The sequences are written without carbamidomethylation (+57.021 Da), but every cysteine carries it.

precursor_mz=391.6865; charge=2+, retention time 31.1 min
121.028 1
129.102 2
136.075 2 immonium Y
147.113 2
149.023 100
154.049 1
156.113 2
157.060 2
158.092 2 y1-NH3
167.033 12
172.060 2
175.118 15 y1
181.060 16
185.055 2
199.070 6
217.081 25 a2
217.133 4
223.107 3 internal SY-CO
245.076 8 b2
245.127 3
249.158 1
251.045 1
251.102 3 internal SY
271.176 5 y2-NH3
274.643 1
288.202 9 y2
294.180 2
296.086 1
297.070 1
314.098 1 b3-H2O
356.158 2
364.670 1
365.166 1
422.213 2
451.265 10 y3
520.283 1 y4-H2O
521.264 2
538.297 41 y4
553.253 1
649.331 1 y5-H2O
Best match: DESYLR - 95%
Bonds covered: 4 of 5 | From protein: H/ACA ribonucleoprotein complex subunit DKC1 (DKC1, O60832) | Protein positions: 278-283 | Order taken from the database: D1-E2

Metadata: The specimen is from Homo sapiens. The protein sample was treated with trypsin for digestion. Fragmentation | HCD.